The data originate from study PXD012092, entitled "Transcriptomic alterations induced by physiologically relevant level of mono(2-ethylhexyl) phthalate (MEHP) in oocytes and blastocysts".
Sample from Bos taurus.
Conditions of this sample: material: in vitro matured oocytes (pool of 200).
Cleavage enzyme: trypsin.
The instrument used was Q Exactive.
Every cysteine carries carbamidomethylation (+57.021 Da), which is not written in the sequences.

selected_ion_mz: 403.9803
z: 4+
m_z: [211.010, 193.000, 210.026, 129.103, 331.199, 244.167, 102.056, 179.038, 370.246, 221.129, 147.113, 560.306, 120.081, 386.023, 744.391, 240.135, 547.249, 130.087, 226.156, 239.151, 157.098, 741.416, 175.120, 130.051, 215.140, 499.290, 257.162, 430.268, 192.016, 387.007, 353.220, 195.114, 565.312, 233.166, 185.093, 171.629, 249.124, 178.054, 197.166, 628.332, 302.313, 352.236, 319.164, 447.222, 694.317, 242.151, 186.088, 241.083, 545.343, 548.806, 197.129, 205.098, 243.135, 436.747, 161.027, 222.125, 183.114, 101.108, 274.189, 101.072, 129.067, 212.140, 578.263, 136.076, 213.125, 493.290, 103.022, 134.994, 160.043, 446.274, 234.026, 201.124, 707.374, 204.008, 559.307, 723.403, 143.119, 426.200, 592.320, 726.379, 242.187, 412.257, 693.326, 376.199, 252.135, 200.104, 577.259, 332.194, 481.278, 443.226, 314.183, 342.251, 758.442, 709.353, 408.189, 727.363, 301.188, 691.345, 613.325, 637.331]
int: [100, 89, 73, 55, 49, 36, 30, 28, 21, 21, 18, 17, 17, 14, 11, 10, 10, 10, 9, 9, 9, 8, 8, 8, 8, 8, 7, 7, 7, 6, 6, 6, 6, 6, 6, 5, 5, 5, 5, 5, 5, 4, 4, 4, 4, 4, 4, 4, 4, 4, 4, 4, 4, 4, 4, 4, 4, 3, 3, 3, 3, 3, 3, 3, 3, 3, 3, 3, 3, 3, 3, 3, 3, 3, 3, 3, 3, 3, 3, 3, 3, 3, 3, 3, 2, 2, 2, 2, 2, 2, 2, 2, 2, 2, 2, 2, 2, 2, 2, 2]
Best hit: KQIEELKGQEVSPK [confident]
Calculated mass: 1611.8832 Da; Error: +5.5 ppm; Matched intensity: 38%; Cleavages seen: 11 of 13; Order not shown by the fragments: K1-Q2, G8-Q9
Labelled peaks:
101.072 imm Q
101.108 a1
102.056 imm E
129.103 y1-H2O
130.087 y1-NH3
147.113 y1
157.098 y3-H2O++
226.156 y2-H2O
239.151 b2-H2O
240.135 b2-NH3
244.167 y2
257.162 b2
314.183 KGQ internal
331.199 y3
342.251 a3
352.236 b3-H2O
353.220 b3-NH3
370.246 b3
412.257 y4-H2O
430.268 y4
436.747 y8++
443.226 KGQE internal
481.278 b4-H2O
493.290 y9++
499.290 b4
548.806 y10-H2O++
559.307 y5
592.320 b10++
613.325 y11-H2O++
628.332 b5
723.403 b6-H2O
726.379 y7-H2O
727.363 y7-NH3
741.416 b6
744.391 y7